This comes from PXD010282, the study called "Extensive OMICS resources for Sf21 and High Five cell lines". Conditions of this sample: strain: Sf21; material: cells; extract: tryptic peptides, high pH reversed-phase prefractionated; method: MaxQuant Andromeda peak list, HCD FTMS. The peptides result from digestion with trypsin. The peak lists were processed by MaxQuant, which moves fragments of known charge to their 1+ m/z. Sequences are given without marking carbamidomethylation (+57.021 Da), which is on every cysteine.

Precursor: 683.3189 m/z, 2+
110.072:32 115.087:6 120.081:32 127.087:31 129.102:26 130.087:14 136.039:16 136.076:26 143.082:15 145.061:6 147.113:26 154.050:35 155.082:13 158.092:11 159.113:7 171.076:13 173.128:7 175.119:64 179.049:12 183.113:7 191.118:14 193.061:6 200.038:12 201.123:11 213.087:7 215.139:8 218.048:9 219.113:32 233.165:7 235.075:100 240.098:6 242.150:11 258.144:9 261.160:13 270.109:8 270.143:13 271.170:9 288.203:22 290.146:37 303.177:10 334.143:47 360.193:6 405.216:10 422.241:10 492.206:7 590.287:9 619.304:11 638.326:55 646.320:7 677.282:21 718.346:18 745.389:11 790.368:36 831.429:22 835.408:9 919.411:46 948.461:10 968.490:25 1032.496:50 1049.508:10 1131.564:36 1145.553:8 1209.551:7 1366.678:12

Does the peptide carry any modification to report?
Yes, the peptide has oxidation on M2.

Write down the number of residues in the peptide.
The peptide has 12 residues.

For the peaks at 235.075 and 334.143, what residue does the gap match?
For a gap of 99.068, the match is valine (V), with residue mass 99.068.

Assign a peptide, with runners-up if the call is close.
SM[+15.9949]VLELNASDDR, 0.99

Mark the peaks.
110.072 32 ?
115.087 6 ?
120.081 32 ?
127.087 31 ?
129.102 26 ?
130.087 14 ?
136.039 16 ?
136.076 26 ?
143.082 15 ?
145.061 6 ?
147.113 26 ?
154.050 35 ?
155.082 13 ?
158.092 11 y1-17
159.113 7 ?
171.076 13 b2-64
173.128 7 ?
175.119 64 y1
179.049 12 ?
183.113 7 ?
191.118 14 ?
193.061 6 ?
200.038 12 ?
201.123 11 ?
213.087 7 ?
215.139 8 ?
218.048 9 ?
219.113 32 ?
233.165 7 ?
235.075 100 b2
240.098 6 ?
242.150 11 ?
258.144 9 ?
261.160 13 ?
270.109 8 ?
270.143 13 b3-64
271.170 9 ?
288.203 22 ?
290.146 37 y2
303.177 10 ?
334.143 47 b3
360.193 6 int. M[+15.9949]VL
405.216 10 ?
422.241 10 ?
492.206 7 y4
590.287 9 ?
619.304 11 ?
638.326 55 ?
646.320 7 ?
677.282 21 y6
718.346 18 ?
745.389 11 ?
790.368 36 y7
831.429 22 ?
835.408 9 ?
919.411 46 y8
948.461 10 ?
968.490 25 ?
1032.496 50 y9
1049.508 10 ?
1131.564 36 y10
1145.553 8 ?
1209.551 7 ?
1366.678 12 ?

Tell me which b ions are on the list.
b2 and b3.